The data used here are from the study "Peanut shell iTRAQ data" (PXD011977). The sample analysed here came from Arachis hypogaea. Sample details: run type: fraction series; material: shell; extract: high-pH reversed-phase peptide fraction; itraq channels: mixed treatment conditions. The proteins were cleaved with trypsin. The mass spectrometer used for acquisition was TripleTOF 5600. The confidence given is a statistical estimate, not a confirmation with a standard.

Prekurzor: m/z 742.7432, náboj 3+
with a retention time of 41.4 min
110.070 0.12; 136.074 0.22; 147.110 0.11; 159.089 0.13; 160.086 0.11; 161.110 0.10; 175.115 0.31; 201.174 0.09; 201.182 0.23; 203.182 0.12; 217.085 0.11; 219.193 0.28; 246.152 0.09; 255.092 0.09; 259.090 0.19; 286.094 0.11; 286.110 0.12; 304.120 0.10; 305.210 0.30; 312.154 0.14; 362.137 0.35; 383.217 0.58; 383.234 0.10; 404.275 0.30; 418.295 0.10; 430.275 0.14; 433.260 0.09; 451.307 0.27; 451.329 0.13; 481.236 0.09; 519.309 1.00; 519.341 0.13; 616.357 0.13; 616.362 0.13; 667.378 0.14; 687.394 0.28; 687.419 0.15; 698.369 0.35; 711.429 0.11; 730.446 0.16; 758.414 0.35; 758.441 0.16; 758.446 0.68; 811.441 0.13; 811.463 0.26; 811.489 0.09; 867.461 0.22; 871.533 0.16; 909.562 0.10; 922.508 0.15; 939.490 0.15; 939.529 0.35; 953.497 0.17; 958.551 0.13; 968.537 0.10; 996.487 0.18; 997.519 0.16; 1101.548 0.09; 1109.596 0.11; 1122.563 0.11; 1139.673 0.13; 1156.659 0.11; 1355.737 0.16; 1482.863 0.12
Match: (itraq8)-VDPAAISESLQISLDHAR
Chance of being right: 0.99
PTMs: an iTRAQ 8-plex tag on the N-terminus
Monoisotopic mass: 2225.1959 Da
Mass error: +5.3 ppm
Intensity explained: 29%
Bond coverage: 12 of 17
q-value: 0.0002
Neutral mass: 2225.208 Da
Ion assignments:
immonium H: 110.070
y2: 246.152
y3: 383.217
b1: 404.275
b2: 519.309
b3: 616.362
b4: 687.394
y6: 698.369
b5: 758.441
y7: 811.441
b6: 871.533
y8: 939.490
b7: 958.551